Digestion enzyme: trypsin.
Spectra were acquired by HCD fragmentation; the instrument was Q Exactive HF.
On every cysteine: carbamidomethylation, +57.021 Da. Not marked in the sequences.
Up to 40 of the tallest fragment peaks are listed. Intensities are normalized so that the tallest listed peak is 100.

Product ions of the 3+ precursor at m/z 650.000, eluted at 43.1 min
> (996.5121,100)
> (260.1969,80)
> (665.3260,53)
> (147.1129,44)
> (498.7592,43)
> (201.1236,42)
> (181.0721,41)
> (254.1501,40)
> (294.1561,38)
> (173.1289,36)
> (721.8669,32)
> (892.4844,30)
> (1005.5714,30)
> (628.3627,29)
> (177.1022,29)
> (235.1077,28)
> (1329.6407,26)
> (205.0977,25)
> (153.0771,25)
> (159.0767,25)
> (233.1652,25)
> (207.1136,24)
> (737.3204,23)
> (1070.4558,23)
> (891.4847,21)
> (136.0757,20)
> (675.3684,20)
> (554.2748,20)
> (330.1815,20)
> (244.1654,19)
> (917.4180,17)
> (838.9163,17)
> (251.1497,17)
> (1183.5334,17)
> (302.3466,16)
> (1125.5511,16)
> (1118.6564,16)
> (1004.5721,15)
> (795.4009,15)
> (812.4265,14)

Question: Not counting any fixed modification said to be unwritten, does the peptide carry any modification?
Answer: No, none to report.

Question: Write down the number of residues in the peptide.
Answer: 18 residues.

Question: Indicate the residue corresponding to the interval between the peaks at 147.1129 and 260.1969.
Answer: With a residue mass of 113.0841, leucine or isoleucine (L/I) matches the gap of 113.0840.

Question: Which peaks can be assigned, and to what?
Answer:
mz,ion
147.1129,y1 +K
260.1969,y2 +L
675.3684,y6
812.4265,y7 +H
996.5121,y9 +PS
498.7592,y9++
1125.5511,y10 +E
1329.6407,y12 +GF
665.3260,y12++
721.8669,y13++ +I
795.4009,y14++ +F
838.9163,y15++ +S
159.0767,b2 +AS
554.2748,y10-H2O++
254.1501,b3-H2O
244.1654,a3
173.1289,SL-CO internal
177.1022,GF-CO internal
201.1236,SL internal
205.0977,GF internal
207.1136,SF-CO internal
235.1077,SF internal

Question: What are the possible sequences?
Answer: ASLSFIGFEPSHSNVDLK
P(correct): 0.99

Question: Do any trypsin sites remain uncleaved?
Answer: Zero missed sites.

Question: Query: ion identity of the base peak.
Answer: The peak at m/z 996.5121 comes from y9, that is, the last 9 residues (PSHSNVDLK), charge 1+.